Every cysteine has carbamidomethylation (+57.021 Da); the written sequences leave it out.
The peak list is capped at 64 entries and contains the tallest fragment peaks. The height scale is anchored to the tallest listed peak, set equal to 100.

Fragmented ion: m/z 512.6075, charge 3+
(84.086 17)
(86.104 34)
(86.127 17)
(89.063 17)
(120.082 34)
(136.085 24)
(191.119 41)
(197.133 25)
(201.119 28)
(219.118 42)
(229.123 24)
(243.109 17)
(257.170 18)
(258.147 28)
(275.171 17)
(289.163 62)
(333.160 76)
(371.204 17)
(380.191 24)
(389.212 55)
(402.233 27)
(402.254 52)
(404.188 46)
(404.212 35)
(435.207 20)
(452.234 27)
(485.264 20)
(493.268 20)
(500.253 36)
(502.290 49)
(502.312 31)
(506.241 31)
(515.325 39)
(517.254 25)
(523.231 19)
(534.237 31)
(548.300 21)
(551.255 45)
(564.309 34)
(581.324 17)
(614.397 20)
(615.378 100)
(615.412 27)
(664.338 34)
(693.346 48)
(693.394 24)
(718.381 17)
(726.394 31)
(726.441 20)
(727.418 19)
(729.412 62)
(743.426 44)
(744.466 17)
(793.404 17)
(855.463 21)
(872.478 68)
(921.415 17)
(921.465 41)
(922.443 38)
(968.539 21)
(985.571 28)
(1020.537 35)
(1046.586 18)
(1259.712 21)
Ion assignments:
| m/z | ion |
|---|---|
| 275.171 | y2+ +QK |
| 389.212 | y3+ +N |
| 502.290 | y4+ +L |
| 615.378 | y5+ +L |
| 743.426 | y6+ +Q |
| 872.478 | y7+ +E |
| 985.571 | y8+ +L |
| 333.160 | b3+ +AFN |
| 404.188 | b4+ +A |
| 551.255 | b5+ +F |
| 664.338 | b6+ +L |
| 258.147 | y2-NH3+ |
| 371.204 | y3-H2O+ |
| 485.264 | y4-NH3+ |
| 855.463 | y7-NH3+ |
| 968.539 | y8-NH3+ |
| 534.237 | b5-NH3+ |
| 191.119 | a2+ |
| 120.082 | F immonium |
Proposed sequence: AFNAFLEQLLNQK 0.99
Calculated monoisotopic mass: 1534.8144 Da; Precursor error: -8.9 ppm; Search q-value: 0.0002; Residues whose order the peaks leave open: A1-N3, Q12-K13

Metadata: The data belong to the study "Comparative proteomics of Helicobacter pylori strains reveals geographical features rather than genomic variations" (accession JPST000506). Sample conditions: organism: Helicobacter pylori. The enzyme used for digestion was trypsin.